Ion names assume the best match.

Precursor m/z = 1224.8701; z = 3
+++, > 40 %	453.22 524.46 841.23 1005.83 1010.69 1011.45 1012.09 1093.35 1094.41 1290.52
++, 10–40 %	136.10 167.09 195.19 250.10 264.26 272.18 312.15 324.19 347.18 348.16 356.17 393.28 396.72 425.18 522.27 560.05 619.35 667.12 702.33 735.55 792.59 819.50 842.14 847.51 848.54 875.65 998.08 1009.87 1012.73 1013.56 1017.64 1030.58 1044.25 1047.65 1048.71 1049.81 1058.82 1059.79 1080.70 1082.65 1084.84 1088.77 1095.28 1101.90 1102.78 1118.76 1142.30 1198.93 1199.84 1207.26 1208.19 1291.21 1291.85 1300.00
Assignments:
272.18	y2 +PR
264.26	y4++ +VR
792.59	y7 +PAP
396.72	y7++
1047.65	y10 +PAS
524.46	y10++
1118.76	y11 +A
560.05	y11++
667.12	y13++ +TL
735.55	y14++ +H
841.23	y16++ +PN
1010.69	y19++ +TAS[Phospho]
1012.09	y28+++
1102.78	b19++
1030.58	y10-NH3
875.65	y17-H3PO4++
1198.93	y23-H3PO4++
348.16	b3-H3PO4 or y6++
1142.30	y22-H3PO4++ or y21++
1048.71	y10 isotope
Sequence: T[Phospho]PS[Phospho]PPEEPSPLPS[Phospho]PTAS[Phospho]PNHTLAPASPAPVRPR - low / T[Phospho]PS[Phospho]PPEEPS[Phospho]PLPSPTAS[Phospho]PNHTLAPASPAPVRPR - very low / TPS[Phospho]PPEEPS[Phospho]PLPS[Phospho]PTAS[Phospho]PNHTLAPASPAPVRPR - very low / T[Phospho]PSPPEEPS[Phospho]PLPS[Phospho]PTAS[Phospho]PNHTLAPASPAPVRPR - very low

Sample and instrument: Taxon: Mus musculus. Data were collected on Orbitrap Fusion Lumos. Fragments were measured at unit resolution, so match them within 0.5 m/z.